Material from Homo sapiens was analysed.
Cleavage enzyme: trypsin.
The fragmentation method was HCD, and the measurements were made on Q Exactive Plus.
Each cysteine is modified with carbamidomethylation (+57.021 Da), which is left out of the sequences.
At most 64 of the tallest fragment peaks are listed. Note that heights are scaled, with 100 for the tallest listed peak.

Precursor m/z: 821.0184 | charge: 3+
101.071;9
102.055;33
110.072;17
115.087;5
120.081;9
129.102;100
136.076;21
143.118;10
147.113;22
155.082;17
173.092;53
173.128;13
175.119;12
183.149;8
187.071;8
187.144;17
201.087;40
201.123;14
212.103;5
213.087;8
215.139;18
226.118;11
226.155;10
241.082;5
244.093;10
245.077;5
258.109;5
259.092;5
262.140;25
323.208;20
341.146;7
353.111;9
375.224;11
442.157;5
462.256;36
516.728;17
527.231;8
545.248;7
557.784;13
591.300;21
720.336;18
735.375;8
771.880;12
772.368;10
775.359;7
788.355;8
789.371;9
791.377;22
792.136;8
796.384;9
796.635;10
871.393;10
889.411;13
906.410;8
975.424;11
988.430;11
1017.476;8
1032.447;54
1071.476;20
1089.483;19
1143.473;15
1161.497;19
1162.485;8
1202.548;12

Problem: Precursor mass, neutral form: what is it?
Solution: First m/z − 1.00728, then × 3: 2460.033 Da.

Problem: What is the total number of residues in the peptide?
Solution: 23 amino acid residues.

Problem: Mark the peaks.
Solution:
mz,ion
147.113,y1
262.140,y2
375.224,y3
462.256,y4
591.300,y5
720.336,y6
791.377,y7
906.410,y8
201.087,b2
258.109,b3
988.430,b10
1089.483,b11
545.248,b11^2+
129.102,y1-18
975.424,y9-98
1032.447,y10-98
516.728,y10-98^2+
1161.497,y11-98
1071.476,b11-18
173.092,a2
788.355,precursor-98^3+
155.082,internal-GP
173.128,internal-SL-28
187.071,internal-EG
187.144,internal-TL-28
201.123,internal-SL
212.103,internal-GGP
215.139,internal-TL
241.082,internal-EE-18
244.093,internal-EGG
259.092,internal-EE
341.146,internal-EGGP
102.055,imm E
120.081,imm F

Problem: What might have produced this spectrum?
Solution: AEGGPFKDGETLEGS[Phospho]DAEESLDK - 99%

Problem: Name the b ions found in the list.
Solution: b2, b3, b10 and b11.